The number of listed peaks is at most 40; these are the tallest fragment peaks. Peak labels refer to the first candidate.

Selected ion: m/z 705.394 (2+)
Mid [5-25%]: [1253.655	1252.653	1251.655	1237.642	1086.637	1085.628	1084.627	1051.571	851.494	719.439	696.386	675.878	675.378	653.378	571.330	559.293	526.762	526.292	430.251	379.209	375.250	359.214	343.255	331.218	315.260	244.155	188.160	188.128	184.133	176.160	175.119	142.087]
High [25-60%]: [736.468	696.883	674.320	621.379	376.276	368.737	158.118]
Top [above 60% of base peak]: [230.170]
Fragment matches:
* 230.170 = tag ion
* 376.276 = y1
* 368.737 = y4(2+)
* 736.468 = y4
* 674.320 = b4
* 696.883 = precursor-NH3(2+)
* 359.214 = b1
* 559.293 = b3
* 719.439 = y4-NH3
* 331.218 = a1
* 696.386 = precursor-H2O(2+)
* 430.251 = b2
* 1051.571 = y7
* 526.292 = y7(2+)
* 851.494 = y5
Peptide call: [+229.1629]-EAEDGFRK[+229.1629]
Chance of being right: 0.98
Mods: a TMT 6/10/11-plex tag on the N-terminus and a TMT 6/10/11-plex tag on K8 | Formula: C56[13C]8H102N14[15N]2O19 | Share of listed intensity explained: 53% | Stretches of unproven order: G5-R7

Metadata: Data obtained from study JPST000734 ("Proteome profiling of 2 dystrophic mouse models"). Source species: Mus musculus. Protease: trypsin. Acquired on Q Exactive with HCD.